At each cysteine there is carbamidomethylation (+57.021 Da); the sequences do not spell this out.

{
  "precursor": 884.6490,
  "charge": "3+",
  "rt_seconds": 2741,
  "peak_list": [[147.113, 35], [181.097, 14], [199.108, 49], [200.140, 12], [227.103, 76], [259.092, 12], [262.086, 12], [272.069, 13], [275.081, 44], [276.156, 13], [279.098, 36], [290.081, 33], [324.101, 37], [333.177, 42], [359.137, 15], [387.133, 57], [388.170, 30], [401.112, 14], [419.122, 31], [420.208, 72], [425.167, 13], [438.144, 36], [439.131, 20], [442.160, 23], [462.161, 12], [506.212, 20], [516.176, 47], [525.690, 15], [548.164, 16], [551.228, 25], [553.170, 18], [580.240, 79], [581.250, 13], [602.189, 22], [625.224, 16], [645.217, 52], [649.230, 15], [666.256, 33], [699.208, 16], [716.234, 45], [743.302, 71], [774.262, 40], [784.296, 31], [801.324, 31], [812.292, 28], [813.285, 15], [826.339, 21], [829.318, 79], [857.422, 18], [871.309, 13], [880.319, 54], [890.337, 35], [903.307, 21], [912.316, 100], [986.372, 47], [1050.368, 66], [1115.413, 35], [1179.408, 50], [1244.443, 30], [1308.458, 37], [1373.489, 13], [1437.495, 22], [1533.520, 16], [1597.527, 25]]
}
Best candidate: YDYCNIPECEEECM(+15.99)YCSGEK (0.99)
Precursor error: -0.6 ppm; Matched intensity: 86%; Bonds covered: 17 of 19; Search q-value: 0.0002; Protein match: Plasminogen (Plg, P20918); Position in protein: 173-192; Organism: Mus musculus; Precursor neutral mass: 2650.925 Da
Fragment assignments:
147.113  y1
199.108  int PE-CO
227.103  int PE
259.092  int EE
262.086  int EC-CO
272.069  int EC-H2O
275.081  int CN
276.156  y2
279.098  b2
290.081  int EC
324.101  int YC
333.177  y3
387.133  int PEC
401.112  int ECE-H2O
419.122  int ECE
420.208  y4
438.144  int YCN
439.131  int DYC
442.160  b3
516.176  int PECE
525.690  y8^2
548.164  int ECEE
551.228  int YCNI
553.170  int DYCN
580.240  y5
602.189  b4
645.217  int PECEE
699.208  b5-NH3
716.234  b5
743.302  y6
774.262  int PECEEE
801.324  a6
812.292  b6-NH3
826.339  y7-CH4SO
829.318  b6
880.319  y14-CH4SO^2
890.337  y7
903.307  y14-H2O^2
912.316  y14^2
986.372  y8-CH4SO
1050.368  y8
1115.413  y9-CH4SO
1179.408  y9
1308.458  y10
1373.489  y11-CH4SO
1437.495  y11
1533.520  y12-CH4SO
1597.527  y12

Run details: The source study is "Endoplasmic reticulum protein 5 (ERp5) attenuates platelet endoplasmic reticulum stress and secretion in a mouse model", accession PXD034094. The specimen is from Mus musculus. Sample details: genotype: wild type; material: platelet releasate; treatment: thrombin 0.5 U/ml; time: 5 min; sex: male. The protease here was trypsin. Spectra from Q Exactive HF, fragmentation method HCD.